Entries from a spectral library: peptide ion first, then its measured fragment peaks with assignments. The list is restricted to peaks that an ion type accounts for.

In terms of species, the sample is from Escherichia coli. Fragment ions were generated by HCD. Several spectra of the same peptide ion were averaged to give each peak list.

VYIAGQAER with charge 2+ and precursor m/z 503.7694
Mz:72.08 I:472 ann:immonium V / Mz:84.04 I:78 ann:immonium E-H2O / Mz:86.10 I:706 ann:immonium L/I / Mz:101.07 I:86 ann:immonium Q / Mz:102.06 I:50 ann:immonium E / Mz:136.08 I:942 ann:immonium Y / Mz:157.13 I:66 ann:internal IA-CO / Mz:158.09 I:39 ann:y1-NH3+
Mz:175.12 I:322 ann:y1+ / Mz:185.13 I:64 ann:internal IA / Mz:235.14 I:999 ann:a2+ / Mz:249.16 I:133 ann:internal YI-CO / Mz:263.14 I:642 ann:b2+ / Mz:277.15 I:39 ann:internal YI / Mz:287.13 I:27 ann:y2-NH3+ / Mz:304.16 I:45 ann:y2+
Mz:328.16 I:18 ann:internal AGQA / Mz:358.17 I:28 ann:y3-NH3+ / Mz:375.20 I:38 ann:y3+ / Mz:376.22 I:60 ann:b3+ / Mz:543.25 I:17 ann:y5-NH3+ / Mz:560.28 I:392 ann:y5+ / Mz:614.29 I:21 ann:y6-NH3+ / Mz:631.32 I:749 ann:y6+
Mz:744.40 I:481 ann:y7+ / Mz:907.46 I:34 ann:y8+
Match probability: 0.99

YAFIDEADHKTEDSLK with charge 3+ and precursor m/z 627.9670
Mz:110.07 I:44 ann:immonium H / Mz:120.08 I:146 ann:immonium F / Mz:129.10 I:98 ann:y1-H2O+ / Mz:130.09 I:47 ann:y1-NH3+ / Mz:136.08 I:999 ann:immonium Y / Mz:147.11 I:106 ann:y1+ / Mz:207.11 I:263 ann:a2+ / Mz:235.11 I:178 ann:b2+
Mz:347.23 I:48 ann:y3+ / Mz:479.25 I:42 ann:y8++ / Mz:636.80 I:60 ann:y11++ / Mz:692.35 I:32 ann:y6+ / Mz:694.32 I:157 ann:y12++ / Mz:741.85 I:235 ann:y13-H2O++ / Mz:750.86 I:126 ann:y13++ / Mz:815.39 I:32 ann:y14-H2O++
Mz:824.40 I:246 ann:y14++ / Mz:859.91 I:89 ann:y15++ / Mz:957.50 I:38 ann:y8+
Match probability: 0.99

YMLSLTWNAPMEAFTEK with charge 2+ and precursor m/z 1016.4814
Mz:147.11 I:117 ann:y1+ / Mz:159.09 I:123 ann:immonium W / Mz:197.13 I:69 ann:internal LT-H2O / Mz:215.14 I:119 ann:internal LT / Mz:219.11 I:299 ann:internal AF / Mz:258.15 I:68 ann:y2-H2O+ / Mz:267.12 I:599 ann:a2+ / Mz:276.16 I:59 ann:y2+
Mz:288.13 I:61 ann:internal TW / Mz:295.11 I:673 ann:b2+ / Mz:314.15 I:83 ann:internal MLS-H2O / Mz:332.16 I:63 ann:internal MLS / Mz:358.14 I:101 ann:internal PME / Mz:377.20 I:180 ann:y3+ / Mz:408.20 I:143 ann:b3+ / Mz:477.22 I:260 ann:b4-H2O+
Mz:495.23 I:137 ann:b4+ / Mz:524.27 I:209 ann:y4+ / Mz:576.25 I:68 ann:internal PMEAF / Mz:595.31 I:249 ann:y5+ / Mz:677.30 I:60 ann:internal PMEAFT / Mz:691.35 I:71 ann:b6-H2O+ / Mz:724.35 I:123 ann:y6+ / Mz:934.44 I:77 ann:y8-H2O+
Mz:952.45 I:999 ann:y8+ / Mz:1023.48 I:483 ann:y9+ / Mz:1120.50 I:70 ann:y10-NH3+ / Mz:1137.53 I:523 ann:y10+ / Mz:1323.61 I:471 ann:y11+ / Mz:1424.65 I:522 ann:y12+ / Mz:1537.74 I:134 ann:y13+ / Mz:1624.77 I:164 ann:y14+
Match probability: 0.99